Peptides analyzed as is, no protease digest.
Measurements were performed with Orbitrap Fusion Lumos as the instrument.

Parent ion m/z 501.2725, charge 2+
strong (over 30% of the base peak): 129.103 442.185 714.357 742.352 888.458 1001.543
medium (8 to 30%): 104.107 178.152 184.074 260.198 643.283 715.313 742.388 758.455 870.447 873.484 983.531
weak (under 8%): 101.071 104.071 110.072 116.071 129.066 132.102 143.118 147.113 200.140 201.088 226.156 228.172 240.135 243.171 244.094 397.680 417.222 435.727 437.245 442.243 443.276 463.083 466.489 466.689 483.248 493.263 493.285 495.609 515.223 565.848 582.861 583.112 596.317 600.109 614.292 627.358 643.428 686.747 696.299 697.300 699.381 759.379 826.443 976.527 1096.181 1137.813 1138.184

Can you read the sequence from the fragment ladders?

For the precursor at m/z 501.2725 in charge state 2+, the neutral mass is 1000.530 Da.

y ladder, starting at 19.018 for water plus a proton, read from the C-terminus:
y1 132.102: +113.084 = L/I
y2 260.198: +128.096 = K
y ion 643.428: +383.230 = unidentified residues
y ion 758.455: +115.027 = D
y ion 873.484: +115.029 = D
Delta (MH+ - last y): 128.05 = a gap that could be Q, or A + G

The b series is read from the N-terminus and starts from a proton (1.007):
b ion 129.066: +128.059 = a gap that could be Q, or A + G
b ion 244.094: +115.028 = D
b ion 515.223: +271.129 = a gap that could be D + R
b ion 643.283: +128.060 = Q
b ion 742.352: +99.069 = V
b ion 870.447: +128.095 = K
From the last b ion to the whole peptide (MH+ - H2O): 113.08 = L/I

Joining the ladders at b 515.223 and y 643.428: 156.11 = R

From these steps alone: <128.059>DDRQVKL. Leu and Ile weigh the same, so both are written L.

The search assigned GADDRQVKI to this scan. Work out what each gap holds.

- GA: calculated 128.059, observed 128.059
Whole peptide: calculated 1000.530 Da, measured 1000.530.

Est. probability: 99%
Annotation: 101.071 a(2), 129.066 b(2), 132.102 y(1), 243.171 y(2)-NH3, 244.094 b(3), 260.198 y(2), 435.727 b(8)²⁺, 437.245 y(7)²⁺, 515.223 b(5), 643.283 b(6), 643.428 y(5), 714.357 a(7), 742.352 b(7), 758.455 y(6), 870.447 b(8), 873.484 y(7), 1001.543 p